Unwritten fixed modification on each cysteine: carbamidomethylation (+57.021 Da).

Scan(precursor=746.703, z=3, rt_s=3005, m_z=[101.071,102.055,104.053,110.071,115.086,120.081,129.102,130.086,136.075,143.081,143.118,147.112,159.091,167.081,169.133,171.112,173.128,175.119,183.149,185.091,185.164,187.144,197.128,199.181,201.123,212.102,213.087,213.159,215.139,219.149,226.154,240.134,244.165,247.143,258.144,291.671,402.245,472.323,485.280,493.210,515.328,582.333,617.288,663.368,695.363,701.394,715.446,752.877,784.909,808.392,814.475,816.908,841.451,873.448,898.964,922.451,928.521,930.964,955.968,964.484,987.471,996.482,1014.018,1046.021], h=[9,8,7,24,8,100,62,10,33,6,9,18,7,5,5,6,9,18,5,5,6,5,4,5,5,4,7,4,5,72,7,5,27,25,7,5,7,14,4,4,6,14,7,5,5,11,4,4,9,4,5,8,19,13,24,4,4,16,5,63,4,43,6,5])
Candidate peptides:
* FVMDIQDRGM[Oxidation]TNINDALLR: 0.99
Modifications: oxidation on M10
Elemental formula: C94H156N28O31S2
Theoretical neutral mass: 2237.0933 Da
Intensity explained: 58%
Cleavages seen: 12 of 18
Precursor neutral mass: 2237.087 Da
Stretches of unproven order: R8-T11, N14-D15, A16-L18
Marked peaks: imm(Q) at 101.071, imm(M) at 104.053, imm(F) at 120.081, y(1) at 175.119, a(2) at 219.149, b(2) at 247.143, y(4) at 472.323, b(4) at 493.210, y(12)-CH4SO^2+ at 663.368, y(12)^2+ at 695.363, y(6) at 701.394, y(13)^2+ at 752.877, y(14)-CH4SO^2+ at 784.909, y(14)-NH3^2+ at 808.392, y(7) at 814.475, y(14)^2+ at 816.908, y(15)-CH4SO^2+ at 841.451, y(15)^2+ at 873.448, y(16)-CH4SO^2+ at 898.964, y(16)-NH3^2+ at 922.451, y(8) at 928.521, y(16)^2+ at 930.964, y(17)-CH4SO^2+ at 964.484, b(8)-H2O at 987.471, y(17)^2+ at 996.482, y(18)-CH4SO^2+ at 1014.018, y(18)^2+ at 1046.021

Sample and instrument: Proteins were cut into peptides with trypsin. Instrument | Q Exactive HF-X.